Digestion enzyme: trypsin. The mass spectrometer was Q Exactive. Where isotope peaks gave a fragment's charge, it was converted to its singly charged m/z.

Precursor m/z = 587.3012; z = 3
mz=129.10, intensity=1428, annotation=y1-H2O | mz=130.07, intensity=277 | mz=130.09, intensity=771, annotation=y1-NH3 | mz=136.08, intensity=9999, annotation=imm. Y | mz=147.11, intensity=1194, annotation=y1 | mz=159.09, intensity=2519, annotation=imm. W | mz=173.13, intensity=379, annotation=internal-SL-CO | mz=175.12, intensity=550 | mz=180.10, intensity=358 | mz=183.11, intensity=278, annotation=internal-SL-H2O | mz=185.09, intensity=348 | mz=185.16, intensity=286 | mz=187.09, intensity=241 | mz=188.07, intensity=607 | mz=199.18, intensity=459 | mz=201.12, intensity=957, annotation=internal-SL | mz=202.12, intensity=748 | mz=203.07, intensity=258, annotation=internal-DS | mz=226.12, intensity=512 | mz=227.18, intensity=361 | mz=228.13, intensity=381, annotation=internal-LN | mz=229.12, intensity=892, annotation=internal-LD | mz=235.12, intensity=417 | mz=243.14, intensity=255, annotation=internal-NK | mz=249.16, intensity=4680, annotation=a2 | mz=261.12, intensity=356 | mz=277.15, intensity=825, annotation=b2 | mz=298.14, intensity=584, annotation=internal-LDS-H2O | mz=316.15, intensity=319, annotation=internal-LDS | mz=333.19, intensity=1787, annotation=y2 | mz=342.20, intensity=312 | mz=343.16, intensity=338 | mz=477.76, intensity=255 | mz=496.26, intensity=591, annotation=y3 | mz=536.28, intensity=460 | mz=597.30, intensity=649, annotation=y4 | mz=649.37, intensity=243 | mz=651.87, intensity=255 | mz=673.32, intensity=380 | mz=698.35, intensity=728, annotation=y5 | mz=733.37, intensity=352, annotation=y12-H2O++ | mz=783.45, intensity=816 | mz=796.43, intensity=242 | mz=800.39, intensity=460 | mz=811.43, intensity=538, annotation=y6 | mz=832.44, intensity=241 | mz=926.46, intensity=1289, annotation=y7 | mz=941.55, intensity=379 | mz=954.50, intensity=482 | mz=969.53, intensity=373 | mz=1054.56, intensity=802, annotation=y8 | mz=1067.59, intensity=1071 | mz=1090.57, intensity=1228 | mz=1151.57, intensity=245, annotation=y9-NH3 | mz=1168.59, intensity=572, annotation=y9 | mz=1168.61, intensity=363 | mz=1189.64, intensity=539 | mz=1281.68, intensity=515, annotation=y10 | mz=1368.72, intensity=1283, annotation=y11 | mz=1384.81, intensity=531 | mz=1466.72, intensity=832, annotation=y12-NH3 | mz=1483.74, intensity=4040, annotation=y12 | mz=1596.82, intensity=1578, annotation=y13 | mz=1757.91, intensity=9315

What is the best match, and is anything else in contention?
YLDSLNKDLTTYWK (99%)

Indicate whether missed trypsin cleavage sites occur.
1 (after K7).

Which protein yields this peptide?
Uncharacterized protein (NEMVEDRAFT_v1g207263, A7S5U6), residues 1206 to 1219 (shared; other genes: 1).

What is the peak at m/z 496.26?
The identity of the m/z 496.26 peak is y3: the last 3 residues (YWK), charge 1+.